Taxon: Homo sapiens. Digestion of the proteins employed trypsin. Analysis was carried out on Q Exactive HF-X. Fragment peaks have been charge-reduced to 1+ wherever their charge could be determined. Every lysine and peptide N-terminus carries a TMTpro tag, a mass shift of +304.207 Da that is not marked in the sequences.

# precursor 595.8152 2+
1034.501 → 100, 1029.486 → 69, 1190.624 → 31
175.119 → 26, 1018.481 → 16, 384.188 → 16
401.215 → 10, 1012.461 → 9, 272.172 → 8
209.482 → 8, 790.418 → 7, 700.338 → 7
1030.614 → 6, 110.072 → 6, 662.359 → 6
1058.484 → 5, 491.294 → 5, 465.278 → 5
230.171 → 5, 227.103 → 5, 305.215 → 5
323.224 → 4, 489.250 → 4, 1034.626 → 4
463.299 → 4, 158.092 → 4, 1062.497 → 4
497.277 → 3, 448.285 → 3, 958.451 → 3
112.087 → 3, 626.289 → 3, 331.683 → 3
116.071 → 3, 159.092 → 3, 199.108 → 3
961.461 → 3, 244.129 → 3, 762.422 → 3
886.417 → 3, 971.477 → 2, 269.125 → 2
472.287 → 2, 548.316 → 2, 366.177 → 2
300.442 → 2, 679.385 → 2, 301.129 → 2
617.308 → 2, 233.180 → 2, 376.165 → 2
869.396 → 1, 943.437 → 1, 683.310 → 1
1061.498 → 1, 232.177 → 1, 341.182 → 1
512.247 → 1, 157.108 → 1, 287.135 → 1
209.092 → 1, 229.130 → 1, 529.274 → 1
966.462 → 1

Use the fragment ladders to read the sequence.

The neutral mass calculated from the precursor m/z 595.8152 and charge 2+ is 1189.616 Da.

y ions in order from the C-terminus, measured from water plus a proton (19.018):
y1 175.119: +156.101 = R
y3 401.215: +226.096 = possibly E + P (order not shown)
y4 529.274: +128.059 = Q
y6 700.338: +171.064 = possibly G + N (order not shown)
From the final y ion to the whole peptide (MH+): 490.29 = W with the terminal +304.21

The b-ion series, read from the N-terminus, with a start of 1.007 (one proton):
b1 491.294: +490.287 = W with the terminal +304.21
b2 548.316: +57.022 = G
b3 662.359: +114.043 = N
b4 790.418: +128.059 = Q
From the last b ion to the whole peptide (MH+, less water): 382.19 = a gap (residues unknown)

Reading, N- to C-terminus: WGNQ[226.096]R (unresolved stretches are given as masses).

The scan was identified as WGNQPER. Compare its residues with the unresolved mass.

226.096 = PE (calculated 226.095)
Its calculated mass is 1189.616 Da, and the precursor gives 1189.616.

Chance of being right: 0.98
Fragment matches:
  112.087 Imm-R-NH3
  157.108 y1-H2O
  158.092 y1-NH3
  159.092 Imm-W
  175.119 y1
  287.135 y2-NH3
  305.215 tag ion
  384.188 y3-NH3
  401.215 y3
  463.299 a1
  491.294 b1
  512.247 y4-NH3
  529.274 y4
  548.316 b2
  626.289 y5-NH3
  662.359 b3
  683.310 y6-NH3
  700.338 y6
  762.422 a4
  790.418 b4
  1190.624 parent